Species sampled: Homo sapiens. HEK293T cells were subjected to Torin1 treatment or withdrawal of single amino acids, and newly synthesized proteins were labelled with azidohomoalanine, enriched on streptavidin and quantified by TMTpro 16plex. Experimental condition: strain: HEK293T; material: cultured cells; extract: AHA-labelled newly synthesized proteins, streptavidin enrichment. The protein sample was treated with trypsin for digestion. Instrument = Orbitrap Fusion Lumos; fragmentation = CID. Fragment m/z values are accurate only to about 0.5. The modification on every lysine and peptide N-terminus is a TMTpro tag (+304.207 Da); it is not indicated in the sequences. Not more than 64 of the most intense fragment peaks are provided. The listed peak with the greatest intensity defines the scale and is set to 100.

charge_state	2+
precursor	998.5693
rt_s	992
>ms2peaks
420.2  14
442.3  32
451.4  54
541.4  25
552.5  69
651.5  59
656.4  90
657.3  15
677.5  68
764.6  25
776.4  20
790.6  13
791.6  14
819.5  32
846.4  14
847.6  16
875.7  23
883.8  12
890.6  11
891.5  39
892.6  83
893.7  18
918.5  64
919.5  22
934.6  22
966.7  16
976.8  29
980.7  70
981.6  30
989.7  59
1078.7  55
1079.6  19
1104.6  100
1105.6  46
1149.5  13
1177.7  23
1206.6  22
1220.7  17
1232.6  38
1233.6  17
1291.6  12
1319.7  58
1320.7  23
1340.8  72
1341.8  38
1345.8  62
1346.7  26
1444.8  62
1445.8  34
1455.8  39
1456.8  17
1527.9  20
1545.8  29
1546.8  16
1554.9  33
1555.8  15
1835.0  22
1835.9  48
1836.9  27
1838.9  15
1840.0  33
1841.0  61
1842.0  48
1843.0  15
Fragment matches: 451.4: y1 +K, 552.5: y2 +T, 651.5: y3 +V, 764.6: y4 +I, 892.6: y5 +Q, 1078.7: y7 +AD, 1177.7: y8 +V, 1340.8: y9 +Y, 1455.8: y10 +D, 1554.9: y11 +V, 442.3: b1 +H, 541.4: b2 +V, 656.4: b3 +D, 819.5: b4 +Y, 918.5: b5 +V, 1104.6: b7 +AD, 1232.6: b8 +Q, 1345.8: b9 +I, 1444.8: b10 +V, 1545.8: b11 +T, 875.7: y5-NH3, 1527.9: b11-H2O, 791.6: a4, 890.6: a5, 989.7: parent-H2O^2, 657.3: b3 M+1, 893.7: y5 M+1, 919.5: b5 M+1, 1079.6: y7 M+1, 1105.6: b7 M+1, 1233.6: b8 M+1, 1341.8: y9 M+1, 1346.7: b9 M+1, 1445.8: b10 M+1, 1456.8: y10 M+1, 1546.8: b11 M+1, 1555.8: y11 M+1
Match: HVDYVADQIVTK
Match confidence: 99%
PTMs: only the fixed ones
Elemental formula: C78[13C]14H148N18[15N]4O26
Monoisotopic mass: 1995.1286 Da
Intensity explained: 65%
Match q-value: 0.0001
Residues the ladder does not order: A6-D7